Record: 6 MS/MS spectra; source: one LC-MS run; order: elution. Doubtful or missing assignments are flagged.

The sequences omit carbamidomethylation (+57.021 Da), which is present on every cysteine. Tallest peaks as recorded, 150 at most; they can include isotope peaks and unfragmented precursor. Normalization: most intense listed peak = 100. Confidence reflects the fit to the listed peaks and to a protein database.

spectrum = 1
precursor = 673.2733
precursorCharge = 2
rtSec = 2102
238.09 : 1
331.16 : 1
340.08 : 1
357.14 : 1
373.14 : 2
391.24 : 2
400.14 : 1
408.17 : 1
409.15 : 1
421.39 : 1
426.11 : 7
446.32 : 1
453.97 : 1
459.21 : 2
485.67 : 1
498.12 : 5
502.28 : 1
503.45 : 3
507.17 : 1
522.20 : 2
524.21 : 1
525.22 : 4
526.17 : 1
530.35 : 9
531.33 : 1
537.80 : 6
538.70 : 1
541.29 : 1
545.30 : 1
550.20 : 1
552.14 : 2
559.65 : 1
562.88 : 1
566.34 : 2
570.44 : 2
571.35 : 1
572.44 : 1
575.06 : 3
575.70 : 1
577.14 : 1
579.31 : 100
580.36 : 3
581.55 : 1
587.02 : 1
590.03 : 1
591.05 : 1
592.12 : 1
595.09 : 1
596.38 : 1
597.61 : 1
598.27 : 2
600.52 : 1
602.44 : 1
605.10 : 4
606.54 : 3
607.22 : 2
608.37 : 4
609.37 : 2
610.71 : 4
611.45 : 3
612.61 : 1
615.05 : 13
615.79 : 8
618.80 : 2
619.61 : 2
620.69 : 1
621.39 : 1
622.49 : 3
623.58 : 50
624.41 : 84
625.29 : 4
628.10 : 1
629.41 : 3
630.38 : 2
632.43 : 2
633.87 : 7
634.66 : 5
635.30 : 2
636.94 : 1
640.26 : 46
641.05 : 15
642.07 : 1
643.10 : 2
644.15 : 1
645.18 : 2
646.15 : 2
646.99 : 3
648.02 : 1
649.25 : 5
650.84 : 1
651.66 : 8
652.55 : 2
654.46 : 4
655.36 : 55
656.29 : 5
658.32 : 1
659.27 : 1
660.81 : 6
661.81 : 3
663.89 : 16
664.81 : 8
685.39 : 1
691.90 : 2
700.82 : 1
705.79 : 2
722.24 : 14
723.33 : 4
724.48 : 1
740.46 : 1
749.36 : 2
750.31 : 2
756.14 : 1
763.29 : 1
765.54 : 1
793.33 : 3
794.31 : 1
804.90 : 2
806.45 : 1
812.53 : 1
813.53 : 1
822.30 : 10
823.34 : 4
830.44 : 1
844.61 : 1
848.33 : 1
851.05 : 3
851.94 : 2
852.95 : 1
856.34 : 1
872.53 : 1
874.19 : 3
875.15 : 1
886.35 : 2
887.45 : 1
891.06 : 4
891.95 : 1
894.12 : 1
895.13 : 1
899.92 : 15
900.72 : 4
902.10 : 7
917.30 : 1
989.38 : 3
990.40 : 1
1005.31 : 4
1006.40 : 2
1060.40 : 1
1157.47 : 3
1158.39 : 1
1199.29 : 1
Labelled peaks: y4 = 498.12 | y7 +PVQ = 822.30 | y8 +S[Phospho] = 989.38 | y10 +PA = 1157.47 | y10++ = 579.31 | y10-H3PO4++ = 530.35 | b5-H3PO4 = 426.11 | b7-H3PO4 = 622.49 | b8-H3PO4 = 750.31 | p-H3PO4++ = 624.41 | p-H2O++ = 663.89 | y7 13C = 823.34 | y8 13C = 990.40 | y10 13C = 1158.39
Putative peptide: STPAS[Phospho]PVQS[Phospho]PSK - 0.90
Formula: C50H86N14O25P2; Measured neutral mass: 1344.532 Da; Residues the ladder does not order: S1-T2, P3-A4, P6-Q8, S9-K12

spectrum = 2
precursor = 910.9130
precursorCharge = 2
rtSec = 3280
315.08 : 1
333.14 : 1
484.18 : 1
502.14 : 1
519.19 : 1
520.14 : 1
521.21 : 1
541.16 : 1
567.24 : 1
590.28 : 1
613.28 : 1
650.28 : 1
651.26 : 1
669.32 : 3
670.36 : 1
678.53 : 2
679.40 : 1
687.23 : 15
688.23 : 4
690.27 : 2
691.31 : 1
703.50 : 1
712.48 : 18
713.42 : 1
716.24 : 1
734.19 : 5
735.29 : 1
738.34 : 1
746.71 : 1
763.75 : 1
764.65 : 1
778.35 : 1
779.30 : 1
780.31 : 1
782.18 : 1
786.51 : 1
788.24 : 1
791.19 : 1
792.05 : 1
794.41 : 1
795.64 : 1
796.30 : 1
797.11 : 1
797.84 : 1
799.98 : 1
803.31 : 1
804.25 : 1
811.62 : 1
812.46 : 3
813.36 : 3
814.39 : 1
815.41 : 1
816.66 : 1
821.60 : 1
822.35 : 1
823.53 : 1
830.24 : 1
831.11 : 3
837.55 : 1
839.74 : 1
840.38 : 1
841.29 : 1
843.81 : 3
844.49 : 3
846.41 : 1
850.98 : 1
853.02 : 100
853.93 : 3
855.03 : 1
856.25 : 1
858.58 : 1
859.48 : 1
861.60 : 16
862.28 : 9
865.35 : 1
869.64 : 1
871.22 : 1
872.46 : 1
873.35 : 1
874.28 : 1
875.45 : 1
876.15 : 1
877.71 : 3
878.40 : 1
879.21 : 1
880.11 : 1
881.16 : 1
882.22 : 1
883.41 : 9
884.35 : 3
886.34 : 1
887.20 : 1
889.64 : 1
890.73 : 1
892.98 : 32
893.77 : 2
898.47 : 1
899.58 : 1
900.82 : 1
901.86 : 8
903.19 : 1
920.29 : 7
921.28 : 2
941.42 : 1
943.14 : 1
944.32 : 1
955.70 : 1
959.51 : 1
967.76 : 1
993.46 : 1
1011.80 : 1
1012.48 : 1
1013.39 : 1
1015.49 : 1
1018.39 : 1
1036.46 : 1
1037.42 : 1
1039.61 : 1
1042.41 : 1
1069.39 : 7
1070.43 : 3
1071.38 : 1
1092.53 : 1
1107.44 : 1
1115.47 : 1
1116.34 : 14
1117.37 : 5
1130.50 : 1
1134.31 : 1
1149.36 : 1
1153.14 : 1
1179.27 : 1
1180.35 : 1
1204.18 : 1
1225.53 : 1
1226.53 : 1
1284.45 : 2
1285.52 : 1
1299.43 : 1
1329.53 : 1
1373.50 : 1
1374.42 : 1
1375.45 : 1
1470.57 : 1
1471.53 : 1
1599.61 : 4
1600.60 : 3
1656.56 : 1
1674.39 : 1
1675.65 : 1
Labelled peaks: y6 = 687.23 | y8 +PV = 883.41 | y10 +GE = 1069.39 | y13++ +PTR = 712.48 | y6-H2O = 669.32 | b6-H2O = 734.19 | b8-H2O = 920.29 | b10-H2O = 1116.34 | b14-H2O = 1599.61 | p-H3PO4++ = 861.60 | p-H2O++ = 901.86 | y6-H2O 13C = 670.36 | y6 13C = 688.23 | b6-H2O 13C = 735.29 | y8 13C = 884.35 | y10 13C = 1070.43
Putative peptide: ETS[Phospho]PTRGEPVPAWEGK - 0.80; alternatively ET[Phospho]SPTRGEPVPAWEGK - 0.10
Measured neutral mass: 1819.811 Da

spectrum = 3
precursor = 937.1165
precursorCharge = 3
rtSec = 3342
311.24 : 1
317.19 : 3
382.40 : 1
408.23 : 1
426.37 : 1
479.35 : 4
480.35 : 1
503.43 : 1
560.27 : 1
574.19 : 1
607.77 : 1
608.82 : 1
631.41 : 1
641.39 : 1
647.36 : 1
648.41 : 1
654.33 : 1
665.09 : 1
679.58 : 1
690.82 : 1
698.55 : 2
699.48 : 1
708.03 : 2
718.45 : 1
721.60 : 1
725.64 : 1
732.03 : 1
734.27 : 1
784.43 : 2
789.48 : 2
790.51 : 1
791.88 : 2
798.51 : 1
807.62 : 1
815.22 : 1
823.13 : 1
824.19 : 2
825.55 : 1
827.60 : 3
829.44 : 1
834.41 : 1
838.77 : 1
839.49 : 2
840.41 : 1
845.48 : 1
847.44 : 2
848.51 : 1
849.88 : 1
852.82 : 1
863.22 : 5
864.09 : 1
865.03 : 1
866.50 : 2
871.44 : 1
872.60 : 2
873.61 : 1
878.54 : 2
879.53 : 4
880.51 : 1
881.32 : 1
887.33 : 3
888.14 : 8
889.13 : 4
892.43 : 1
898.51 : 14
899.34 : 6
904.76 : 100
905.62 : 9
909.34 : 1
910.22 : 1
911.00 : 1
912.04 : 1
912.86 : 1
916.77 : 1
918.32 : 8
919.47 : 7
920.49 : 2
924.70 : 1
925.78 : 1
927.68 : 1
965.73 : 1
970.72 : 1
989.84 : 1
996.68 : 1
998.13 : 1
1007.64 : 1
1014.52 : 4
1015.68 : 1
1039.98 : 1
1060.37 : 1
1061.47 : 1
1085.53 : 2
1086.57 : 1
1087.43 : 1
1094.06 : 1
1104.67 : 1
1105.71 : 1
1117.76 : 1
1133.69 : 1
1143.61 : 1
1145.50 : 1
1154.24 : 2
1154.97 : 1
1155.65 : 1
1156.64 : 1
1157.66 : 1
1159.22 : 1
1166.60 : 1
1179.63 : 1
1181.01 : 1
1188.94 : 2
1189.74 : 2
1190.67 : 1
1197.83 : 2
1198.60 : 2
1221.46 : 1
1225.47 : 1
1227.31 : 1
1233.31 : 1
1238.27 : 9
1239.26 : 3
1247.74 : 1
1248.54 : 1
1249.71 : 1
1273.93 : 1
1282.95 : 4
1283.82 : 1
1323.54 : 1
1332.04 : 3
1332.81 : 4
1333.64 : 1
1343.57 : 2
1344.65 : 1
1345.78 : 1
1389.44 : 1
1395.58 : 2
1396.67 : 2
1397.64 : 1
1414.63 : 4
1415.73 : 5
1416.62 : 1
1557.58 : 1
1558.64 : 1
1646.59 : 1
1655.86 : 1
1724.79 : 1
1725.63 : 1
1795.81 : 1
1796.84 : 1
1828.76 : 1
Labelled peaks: y3 +AVK = 317.19 | y9 = 1014.52 | y10 +A = 1085.53 | y14++ = 698.55 | b6 = 479.35 | b11 = 918.32 | b16 = 1414.63 | b19++ +PAA = 827.60 | b20++ +A = 863.22 | b25++ = 1154.24 | b29++ = 1332.04 | b27-H2O++ = 1238.27 | p-H3PO4+++ = 904.76 | b6 13C = 480.35 | y9 13C = 1015.68 | y10 13C = 1086.57
Putative peptide: APAPAAPAAAEPQAEAPAAAAS[Phospho]SEQSVAVK - 0.60; alternatively APAPAAPAAAEPQAEAPAAAASSEQS[Phospho]VAVK - 0.20; alternatively APAPAAPAAAEPQAEAPAAAASS[Phospho]EQSVAVK - 0.20
Measured neutral mass: 2808.328 Da

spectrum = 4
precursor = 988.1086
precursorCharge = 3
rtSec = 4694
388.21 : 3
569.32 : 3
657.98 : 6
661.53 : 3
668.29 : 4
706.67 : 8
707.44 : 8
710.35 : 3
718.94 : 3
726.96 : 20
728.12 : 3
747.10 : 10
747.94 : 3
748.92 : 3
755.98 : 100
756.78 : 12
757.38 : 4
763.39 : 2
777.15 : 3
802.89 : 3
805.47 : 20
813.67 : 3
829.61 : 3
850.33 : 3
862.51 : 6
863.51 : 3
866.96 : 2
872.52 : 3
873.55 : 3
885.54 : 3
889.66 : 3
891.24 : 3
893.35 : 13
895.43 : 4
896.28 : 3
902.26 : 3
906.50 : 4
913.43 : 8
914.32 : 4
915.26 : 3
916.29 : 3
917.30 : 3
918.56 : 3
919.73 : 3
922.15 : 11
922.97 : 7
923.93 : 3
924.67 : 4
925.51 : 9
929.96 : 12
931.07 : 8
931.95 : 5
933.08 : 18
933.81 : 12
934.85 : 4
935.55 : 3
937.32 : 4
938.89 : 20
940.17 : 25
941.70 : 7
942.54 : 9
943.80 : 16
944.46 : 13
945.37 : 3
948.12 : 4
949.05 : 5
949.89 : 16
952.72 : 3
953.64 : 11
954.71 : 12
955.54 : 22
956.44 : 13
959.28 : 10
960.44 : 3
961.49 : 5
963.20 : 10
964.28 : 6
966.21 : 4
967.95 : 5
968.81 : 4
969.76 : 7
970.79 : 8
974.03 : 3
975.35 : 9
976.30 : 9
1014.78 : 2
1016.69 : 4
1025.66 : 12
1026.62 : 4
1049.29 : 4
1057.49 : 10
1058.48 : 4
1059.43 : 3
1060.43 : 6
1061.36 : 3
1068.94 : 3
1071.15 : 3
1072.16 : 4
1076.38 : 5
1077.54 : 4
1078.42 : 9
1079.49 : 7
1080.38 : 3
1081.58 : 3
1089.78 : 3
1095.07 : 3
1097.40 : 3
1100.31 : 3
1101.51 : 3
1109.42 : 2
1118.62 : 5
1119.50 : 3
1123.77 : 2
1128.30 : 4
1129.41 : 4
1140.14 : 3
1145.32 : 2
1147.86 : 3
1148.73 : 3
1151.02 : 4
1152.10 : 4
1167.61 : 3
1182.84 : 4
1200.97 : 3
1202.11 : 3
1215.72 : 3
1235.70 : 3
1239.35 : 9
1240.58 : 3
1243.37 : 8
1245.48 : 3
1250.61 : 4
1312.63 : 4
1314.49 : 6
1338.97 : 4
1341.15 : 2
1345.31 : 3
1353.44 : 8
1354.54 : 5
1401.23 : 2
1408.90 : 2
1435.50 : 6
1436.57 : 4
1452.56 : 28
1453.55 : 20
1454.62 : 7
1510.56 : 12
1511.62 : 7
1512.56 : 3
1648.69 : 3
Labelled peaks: y3 +LQK = 388.21 | y5 +S[Phospho]L = 668.29 | y7 +NC = 942.54 | y8 +D = 1057.49 | y9 +A = 1128.30 | y10 +D = 1243.37 | y11 +A = 1314.49 | y13 +PV = 1510.56 | y13++ = 755.98 | y14++ +V = 805.47 | y16++ +YN = 943.80 | y17++ +Y = 1025.66 | b8 = 913.43 | b9 +Y = 1076.38 | b11 +YN = 1353.44 | b12 +V = 1452.56 | b12++ = 726.96 | b14 +PV = 1648.69 | b17++ +ADA = 953.64 | y8-H3PO4 = 959.28 | b10 or b22-H3PO4++ = 1239.35 | p-H3PO4+++ = 955.54 | b8 13C = 914.32 | y8-H3PO4 13C = 960.44 | b9 13C = 1077.54 | y9 13C = 1129.41 | b11 13C = 1354.54 | b12 13C = 1453.55
Putative peptide: LLNQEEGEYYNVPVADADNCS[Phospho]LLQK - 0.99
Formula: C124H193N32O48PS; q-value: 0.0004; Measured neutral mass: 2961.304 Da; Residues the ladder does not order: L1-E8, Y10-N11, P13-V14, N19-C20, S21-L22, L23-K25

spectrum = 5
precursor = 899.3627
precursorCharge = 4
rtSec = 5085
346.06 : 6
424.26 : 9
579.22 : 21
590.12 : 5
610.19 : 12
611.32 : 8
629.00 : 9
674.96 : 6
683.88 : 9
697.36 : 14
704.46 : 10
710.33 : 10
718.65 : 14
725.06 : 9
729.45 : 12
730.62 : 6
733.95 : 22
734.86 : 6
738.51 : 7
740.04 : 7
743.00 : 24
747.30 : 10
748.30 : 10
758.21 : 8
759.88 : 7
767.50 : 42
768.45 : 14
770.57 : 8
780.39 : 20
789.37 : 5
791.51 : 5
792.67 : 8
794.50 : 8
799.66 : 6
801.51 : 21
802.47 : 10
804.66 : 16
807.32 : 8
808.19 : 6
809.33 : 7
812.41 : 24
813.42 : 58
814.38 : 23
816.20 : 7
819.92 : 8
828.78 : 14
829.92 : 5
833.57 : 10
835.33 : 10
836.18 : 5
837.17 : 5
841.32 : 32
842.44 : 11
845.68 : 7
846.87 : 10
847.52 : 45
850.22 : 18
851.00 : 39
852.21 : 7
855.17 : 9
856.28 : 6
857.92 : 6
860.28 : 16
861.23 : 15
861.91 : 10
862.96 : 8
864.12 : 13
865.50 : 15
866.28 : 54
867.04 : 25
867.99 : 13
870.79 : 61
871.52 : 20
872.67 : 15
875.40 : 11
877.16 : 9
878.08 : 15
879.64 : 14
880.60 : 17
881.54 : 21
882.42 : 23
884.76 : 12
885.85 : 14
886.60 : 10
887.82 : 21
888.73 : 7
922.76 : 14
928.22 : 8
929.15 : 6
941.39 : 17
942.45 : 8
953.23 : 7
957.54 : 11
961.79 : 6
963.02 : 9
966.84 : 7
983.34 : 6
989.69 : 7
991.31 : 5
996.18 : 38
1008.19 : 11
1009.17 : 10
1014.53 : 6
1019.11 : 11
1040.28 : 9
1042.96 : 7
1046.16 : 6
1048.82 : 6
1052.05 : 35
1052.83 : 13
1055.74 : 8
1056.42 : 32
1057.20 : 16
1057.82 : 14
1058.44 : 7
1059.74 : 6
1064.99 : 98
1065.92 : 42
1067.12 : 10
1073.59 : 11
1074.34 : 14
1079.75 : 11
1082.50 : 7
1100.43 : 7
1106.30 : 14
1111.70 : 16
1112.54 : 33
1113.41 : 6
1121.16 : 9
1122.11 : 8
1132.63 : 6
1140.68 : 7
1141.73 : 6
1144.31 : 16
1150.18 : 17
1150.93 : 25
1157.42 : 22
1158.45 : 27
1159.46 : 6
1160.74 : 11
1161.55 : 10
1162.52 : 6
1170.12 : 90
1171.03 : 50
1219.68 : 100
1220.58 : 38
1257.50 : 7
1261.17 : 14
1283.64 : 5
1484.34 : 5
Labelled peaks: y3 +YNK = 424.26 | y4 +W = 610.19 | y5 +S = 697.36 | y6 +D = 812.41 | y7 +E = 941.39 | y8 +D = 1056.42 | y9 +T = 1157.42 | y12++ +PLV = 733.95 | b9 = 996.18 | b17++ = 1008.19 | b18++ +L = 1064.99 | b20++ +PL = 1170.12 | b21++ +V = 1219.68 | b21+++ = 813.42 | b20-H3PO4++ = 1121.16 | b7 or b20+++ = 780.39 | y7 13C = 942.45
Putative peptide: HS[Phospho]AESSTSEDNS[Phospho]PEHPYLPLVTDEDSWYNK - 0.30; alternatively HSAES[Phospho]STSEDNS[Phospho]PEHPYLPLVTDEDSWYNK - 0.25; alternatively HSAESS[Phospho]TSEDNS[Phospho]PEHPYLPLVTDEDSWYNK - 0.20; alternatively HSAESST[Phospho]SEDNS[Phospho]PEHPYLPLVTDEDSWYNK - 0.05
Measured neutral mass: 3593.422 Da

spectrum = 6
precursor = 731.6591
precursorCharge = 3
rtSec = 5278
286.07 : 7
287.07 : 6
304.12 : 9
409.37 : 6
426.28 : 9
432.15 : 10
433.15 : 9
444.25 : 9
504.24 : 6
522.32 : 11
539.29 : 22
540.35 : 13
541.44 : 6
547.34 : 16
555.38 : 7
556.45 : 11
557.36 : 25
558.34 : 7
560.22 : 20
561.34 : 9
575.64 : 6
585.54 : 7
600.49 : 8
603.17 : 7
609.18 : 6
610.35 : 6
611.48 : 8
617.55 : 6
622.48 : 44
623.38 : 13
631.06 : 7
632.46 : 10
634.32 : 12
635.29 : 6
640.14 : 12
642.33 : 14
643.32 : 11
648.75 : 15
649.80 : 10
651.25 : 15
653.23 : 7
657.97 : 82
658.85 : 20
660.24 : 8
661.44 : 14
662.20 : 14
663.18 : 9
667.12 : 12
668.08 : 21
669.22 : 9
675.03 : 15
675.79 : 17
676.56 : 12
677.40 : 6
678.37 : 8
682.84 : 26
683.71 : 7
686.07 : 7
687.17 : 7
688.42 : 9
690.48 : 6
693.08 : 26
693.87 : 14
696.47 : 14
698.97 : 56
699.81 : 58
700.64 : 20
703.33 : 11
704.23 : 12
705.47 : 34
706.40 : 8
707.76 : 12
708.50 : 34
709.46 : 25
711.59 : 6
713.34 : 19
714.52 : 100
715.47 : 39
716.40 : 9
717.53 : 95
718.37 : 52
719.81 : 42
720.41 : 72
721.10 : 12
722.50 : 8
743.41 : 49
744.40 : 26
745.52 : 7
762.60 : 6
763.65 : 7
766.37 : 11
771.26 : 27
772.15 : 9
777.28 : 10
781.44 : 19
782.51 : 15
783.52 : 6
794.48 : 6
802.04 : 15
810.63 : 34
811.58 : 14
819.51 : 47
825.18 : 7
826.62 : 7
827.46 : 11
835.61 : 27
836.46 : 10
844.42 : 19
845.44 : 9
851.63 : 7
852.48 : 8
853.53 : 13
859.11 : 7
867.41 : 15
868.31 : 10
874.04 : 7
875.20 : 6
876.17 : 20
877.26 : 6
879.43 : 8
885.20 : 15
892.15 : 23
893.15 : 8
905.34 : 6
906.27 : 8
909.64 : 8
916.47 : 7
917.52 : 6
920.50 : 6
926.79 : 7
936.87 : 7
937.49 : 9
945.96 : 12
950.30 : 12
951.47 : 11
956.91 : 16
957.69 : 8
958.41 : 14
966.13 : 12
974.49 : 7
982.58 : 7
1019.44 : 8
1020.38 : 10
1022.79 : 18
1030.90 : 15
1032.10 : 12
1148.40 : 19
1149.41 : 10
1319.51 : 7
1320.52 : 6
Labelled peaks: y5 = 651.25 | y12++ = 622.48 | y13++ +A = 657.97 | y14++ +L = 714.52 | y16++ +EL = 835.61 | y17++ +V = 885.20 | b6 = 653.23 | b7 +L = 766.37 | b8 +L = 879.43 | b10++ +AG = 504.24 | y9-H3PO4 = 974.49 | b5-H3PO4 = 426.28 | b6-H3PO4 = 555.38 | b8-H3PO4 = 781.44 | b9-H3PO4 = 852.48 | b10-H3PO4 = 909.64 | p-H3PO4+++ = 698.97
Putative peptide: SGS[Phospho]IVELLAGGGSSCSPVLS[Phospho]R - 0.30; alternatively S[Phospho]GSIVELLAGGGSSCSPVLS[Phospho]R - 0.30; alternatively SGS[Phospho]IVELLAGGGSSCS[Phospho]PVLSR - 0.15; alternatively S[Phospho]GSIVELLAGGGSSCS[Phospho]PVLSR - 0.15
Measured neutral mass: 2191.955 Da

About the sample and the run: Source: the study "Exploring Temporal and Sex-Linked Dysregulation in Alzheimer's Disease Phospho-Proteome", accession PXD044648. The sample was taken from Mus musculus. Hippocampus lysed in 2% SDS with protease/phosphatase inhibitors, FASP digestion with LysC/trypsin, C18 desalting, TiO2 phosphopeptide enrichment; 300 ng injected, randomized; NanoAcquity UPLC with Orbitrap Elite LC-MS/MS. Enzymatic digestion was performed using trypsin. Peptides were fragmented with CID and the spectra were recorded on LTQ Orbitrap Elite. Expect fragment mass errors of up to 0.5 m/z.